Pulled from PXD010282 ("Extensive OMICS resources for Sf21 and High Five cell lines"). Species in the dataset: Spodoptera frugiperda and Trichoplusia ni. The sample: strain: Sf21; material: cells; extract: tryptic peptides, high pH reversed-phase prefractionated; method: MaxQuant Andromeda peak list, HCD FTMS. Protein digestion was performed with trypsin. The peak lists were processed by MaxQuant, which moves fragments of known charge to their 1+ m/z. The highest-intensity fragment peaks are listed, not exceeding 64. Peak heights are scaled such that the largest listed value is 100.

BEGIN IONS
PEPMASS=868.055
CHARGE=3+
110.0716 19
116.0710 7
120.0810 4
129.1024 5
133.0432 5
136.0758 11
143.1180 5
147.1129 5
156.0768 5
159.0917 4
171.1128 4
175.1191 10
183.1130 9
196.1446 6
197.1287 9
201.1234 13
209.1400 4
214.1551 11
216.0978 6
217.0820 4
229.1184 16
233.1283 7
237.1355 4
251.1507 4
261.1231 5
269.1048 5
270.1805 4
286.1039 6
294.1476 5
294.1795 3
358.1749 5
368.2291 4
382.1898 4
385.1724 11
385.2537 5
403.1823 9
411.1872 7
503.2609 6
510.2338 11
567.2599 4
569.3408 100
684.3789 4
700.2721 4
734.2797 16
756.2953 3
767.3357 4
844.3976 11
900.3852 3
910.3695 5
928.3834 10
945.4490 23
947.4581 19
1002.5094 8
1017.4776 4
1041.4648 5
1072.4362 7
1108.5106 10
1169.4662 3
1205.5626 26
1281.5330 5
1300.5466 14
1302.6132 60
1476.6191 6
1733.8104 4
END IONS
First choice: LDTNTDMHISGDPPYTC(+57.02)DPSPLR
How sure: confident, 99%
Mods: carbamidomethylation on C17 | Formula: C109H168N30O40S2 | Calculated mass: 2601.1476 Da | Matched intensity: 65% | Bonds covered: 11 of 22 | Protein: Tyrosine-protein phosphatase non-receptor type 9 (LOC118274090, A0A9R0ENS8) | Residues: 298-320 | Organism: Spodoptera frugiperda | Precursor neutral mass: 2601.143 Da
Fragment assignments: 175.1191 y1 | 385.2537 y3 | 569.3408 y5 | 844.3976 y7 | 945.4490 y8 | 1108.5106 y9 | 1205.5626 y10 | 1302.6132 y11 | 229.1184 b2 | 928.3834 b8 | 1041.4648 b9 | 1300.5466 b12 | 368.2291 y3-NH3 | 910.3695 b8-H2O | 201.1234 a2 | 900.3852 a8 | 216.0978 internal TN | 217.0820 internal DT | 233.1283 internal PY-CO | 251.1507 internal HI | 261.1231 internal PY | 269.1048 internal MH | 358.1749 internal PPY | 382.1898 internal MHI | 734.2797 internal PPYTC(+57.02)D | 110.0716 H immonium | 133.0432 C(cam) immonium | 136.0758 Y immonium